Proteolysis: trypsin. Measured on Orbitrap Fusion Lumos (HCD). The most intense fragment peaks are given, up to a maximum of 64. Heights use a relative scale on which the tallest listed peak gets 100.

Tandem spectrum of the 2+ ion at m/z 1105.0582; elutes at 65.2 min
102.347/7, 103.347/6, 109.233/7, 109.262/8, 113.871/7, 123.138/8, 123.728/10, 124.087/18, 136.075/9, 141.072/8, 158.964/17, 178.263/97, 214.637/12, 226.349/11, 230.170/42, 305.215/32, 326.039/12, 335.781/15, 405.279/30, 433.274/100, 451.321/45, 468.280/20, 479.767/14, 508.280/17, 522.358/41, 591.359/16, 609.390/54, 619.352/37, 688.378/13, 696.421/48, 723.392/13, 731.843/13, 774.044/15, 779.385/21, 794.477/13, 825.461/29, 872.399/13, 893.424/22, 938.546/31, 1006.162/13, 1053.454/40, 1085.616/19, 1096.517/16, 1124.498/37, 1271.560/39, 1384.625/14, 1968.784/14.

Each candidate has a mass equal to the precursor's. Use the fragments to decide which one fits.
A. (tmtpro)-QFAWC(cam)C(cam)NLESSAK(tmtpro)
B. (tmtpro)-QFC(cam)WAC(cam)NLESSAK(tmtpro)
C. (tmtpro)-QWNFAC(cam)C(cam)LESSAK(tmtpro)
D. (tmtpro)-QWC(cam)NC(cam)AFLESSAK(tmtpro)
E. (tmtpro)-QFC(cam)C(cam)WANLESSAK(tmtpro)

(tmtpro)-QWC(cam)NC(cam)AFLESSAK(tmtpro), listed as D. Totals of matched b and y ions: 9 for A, 9 for B, 10 for C, 14 for D and 9 for E.

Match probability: 0.99
Marked peaks:
intact tag	305.215
a1	405.279
b1	433.274
y1	451.321
y2	522.358
a2	591.359
y3	609.390
b2	619.352
y4	696.421
b3	779.385
y5	825.461
b4	893.424
y6	938.546
b5	1053.454
y7	1085.616
b6	1124.498
b7	1271.560